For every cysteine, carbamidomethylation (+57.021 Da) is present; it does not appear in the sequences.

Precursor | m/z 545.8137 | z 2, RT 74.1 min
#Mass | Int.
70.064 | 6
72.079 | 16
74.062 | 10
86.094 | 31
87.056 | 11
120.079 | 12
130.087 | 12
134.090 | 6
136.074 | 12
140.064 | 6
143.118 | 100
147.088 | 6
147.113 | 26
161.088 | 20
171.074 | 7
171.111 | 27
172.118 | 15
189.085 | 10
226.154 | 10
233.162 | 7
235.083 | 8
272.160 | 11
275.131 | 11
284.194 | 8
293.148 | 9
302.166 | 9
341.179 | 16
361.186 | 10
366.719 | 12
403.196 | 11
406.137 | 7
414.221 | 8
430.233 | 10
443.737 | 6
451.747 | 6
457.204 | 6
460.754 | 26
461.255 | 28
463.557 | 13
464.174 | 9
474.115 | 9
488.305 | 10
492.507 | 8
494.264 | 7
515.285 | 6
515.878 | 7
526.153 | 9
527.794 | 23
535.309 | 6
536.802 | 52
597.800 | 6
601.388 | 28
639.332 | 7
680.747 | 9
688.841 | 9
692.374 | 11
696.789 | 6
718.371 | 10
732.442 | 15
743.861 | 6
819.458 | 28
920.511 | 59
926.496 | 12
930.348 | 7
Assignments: {"y1+ +K": 147.113, "y4+ +EIV": 488.305, "y5+ +I": 601.388, "y6+ +M": 732.442, "y6++": 366.719, "y7+ +S": 819.458, "y8+ +T": 920.511, "y8++": 460.754, "b2+ +GL": 171.111, "b3+ +T": 272.160, "y1-NH3+": 130.087, "y8-H2O++": 451.747, "b4-H2O+": 341.179, "b9-H2O+": 926.496, "a2+": 143.118, "precursor-H2O++": 536.802, "internal-TS-H2O": 171.074, "internal-TS": 189.085, "immonium V": 72.079, "immonium L/I": 86.094, "y8++ isotope": 461.255}
First choice: GLTSMIEIVK - 99%
Chemical formula: C48H87N11O15S
Precursor mass error: +2.3 ppm
Matched intensity: 57%
Backbone bonds with an ion: 6 of 9

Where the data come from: The sample analysed here came from Morus alba. Sample details: material: suspension culture cells; extract: total protein, phenol extraction, tryptic digest. Digestion of the proteins employed trypsin. The mass spectrometer used was 6550 iFunnel Q-TOF LC/MS, with CID as the fragmentation method.